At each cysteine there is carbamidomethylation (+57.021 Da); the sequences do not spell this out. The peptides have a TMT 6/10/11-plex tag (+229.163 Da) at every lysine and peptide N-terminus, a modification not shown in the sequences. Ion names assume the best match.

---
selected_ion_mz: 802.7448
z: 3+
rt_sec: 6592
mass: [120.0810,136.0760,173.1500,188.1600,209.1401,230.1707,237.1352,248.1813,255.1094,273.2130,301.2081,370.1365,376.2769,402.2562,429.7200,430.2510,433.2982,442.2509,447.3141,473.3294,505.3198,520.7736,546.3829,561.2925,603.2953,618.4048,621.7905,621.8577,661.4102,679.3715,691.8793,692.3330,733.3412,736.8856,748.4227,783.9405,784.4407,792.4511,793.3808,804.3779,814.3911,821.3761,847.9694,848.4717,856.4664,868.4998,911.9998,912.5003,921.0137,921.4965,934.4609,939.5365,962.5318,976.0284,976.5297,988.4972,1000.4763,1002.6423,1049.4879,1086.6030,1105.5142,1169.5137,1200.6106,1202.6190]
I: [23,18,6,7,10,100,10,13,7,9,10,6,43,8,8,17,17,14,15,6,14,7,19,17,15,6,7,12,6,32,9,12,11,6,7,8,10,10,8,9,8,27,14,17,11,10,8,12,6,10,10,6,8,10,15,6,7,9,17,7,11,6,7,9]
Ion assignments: immonium F at 120.0810, immonium Y at 136.0760, whole tag at 230.1707, a1 at 273.2130, b1 at 301.2081, y1 at 376.2769, a2 at 402.2562, b2 at 430.2510, y2 at 505.3198, b3 at 561.2925, y3 at 618.4048, y8^2 at 621.8577, y9^2 at 679.3715, b4 at 692.3330, y10^2 at 736.8856, a5 at 793.3808, b12-H2O^2 at 804.3779, b5 at 821.3761, y5 at 868.4998, b6 at 934.4609, y6 at 939.5365, b7 at 1049.4879, y7 at 1086.6030
Match: AEMMELN[Deamidated]DRFASYIEK
Confidence: 99%
Cleavages seen: 14 of 15 | Taxon: Mus musculus | Observed mass: 2405.213 Da

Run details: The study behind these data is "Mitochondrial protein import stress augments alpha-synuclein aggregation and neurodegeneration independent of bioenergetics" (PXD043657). The analysed material came from Mus musculus. Recorded for this sample: material: spinal cord, Triton X-100 insoluble fraction; extract: 0.5% Triton X-100 insoluble fraction. Proteolysis was carried out with trypsin. Spectra were acquired on Orbitrap Fusion Lumos.